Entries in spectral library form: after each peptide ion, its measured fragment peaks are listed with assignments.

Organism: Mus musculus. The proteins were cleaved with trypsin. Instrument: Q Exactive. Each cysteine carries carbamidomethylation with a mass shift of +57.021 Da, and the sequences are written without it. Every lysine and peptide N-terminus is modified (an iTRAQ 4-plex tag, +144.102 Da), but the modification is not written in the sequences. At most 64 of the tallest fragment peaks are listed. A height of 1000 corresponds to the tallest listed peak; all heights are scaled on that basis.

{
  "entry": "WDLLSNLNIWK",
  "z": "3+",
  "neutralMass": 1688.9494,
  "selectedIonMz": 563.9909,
  "mz_array": [477.294,291.215,559.300,446.216,672.384,873.458,741.406,120.081,825.392,430.259,590.380,159.092,759.416,855.445,704.420,145.108,460.267,687.395,200.139,531.304,228.134,388.267,136.076,737.446,331.189,722.345,986.542,175.119,345.223,508.291,183.113,639.327,422.254,270.144,228.183,527.310,202.082,644.389,572.356,493.775,777.388,110.071,768.366,211.107,301.199,591.372,938.475,184.072,535.339,428.254,308.196,845.466,600.364,890.474,156.077,586.333,1100.587,672.444,102.055,371.206,178.212,841.388,141.102,264.158],
  "intensity_array": [1000,816,749,472,379,281,280,260,191,185,177,173,152,150,148,144,139,115,109,105,98,98,96,93,88,80,78,73,71,69,64,62,61,59,58,56,56,56,53,46,46,45,42,42,41,40,39,38,37,36,36,33,33,33,31,31,31,30,30,29,29,28,28,28],
  "ann": ["y2+","y1+","b3+","b2+","b4+","b6+","b5-H2O+","","","","y3+","immonium W","b5+","b6-H2O+","y4+","whole tag","y2-NH3+","y4-NH3+","int. NL-CO","a3+","int. NL","","","","b1+","","b7+","","","","","","","","","","int. SN","a4+","","","","","","","","","","int. SN-H2O","","int. LLSN","","a6+","","","","","b8+","","","","","","",""]
}
Probability: 0.99

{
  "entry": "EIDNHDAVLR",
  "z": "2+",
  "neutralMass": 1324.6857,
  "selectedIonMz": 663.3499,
  "mz_array": [458.308,175.119,1181.591,824.437,246.156,274.152,434.699,291.214,145.108,502.263,939.463,1052.547,470.217,645.376,868.391,573.336,710.394,218.161,418.237,457.297,616.303,454.278,183.149,271.176,211.144,1164.572,1163.581,110.071,405.301,563.370,807.412,158.092,387.236,288.203,654.839,563.314,367.135,417.233,404.298,795.324,426.186,645.322,526.318,390.283,299.180,654.346,438.173,537.242,737.403,553.199,894.393,620.399,253.093,588.312,360.201,298.176,753.366,392.263,599.287,492.335,252.108,922.442,482.163,456.292],
  "intensity_array": [1000,794,768,751,747,718,655,592,528,502,460,443,342,254,242,238,235,228,213,200,199,186,180,179,173,161,153,151,146,139,126,126,123,118,100,98,97,96,95,93,92,89,89,89,87,87,87,86,85,85,81,78,77,75,74,73,73,72,72,71,68,66,66,64],
  "ann": ["y4+","y1+","","y7+","a1+","b1+","b6++","","whole tag","b3+","y8+","y9+","b7++","","b6+","y5+","y6+","","","","b4+","","","y2-NH3+","","","","immonium H","","","y7-NH3+","y1-NH3+","b2+","y2+","precursor-NH3++","","int. DNH","","","","b6-NH3++","","","","","precursor-H2O++","int. NHDA","","","","","","int. HD","a4+","","","b5+","","","","int. NH","y8-NH3+","int. DNHD",""]
}
Probability: 0.99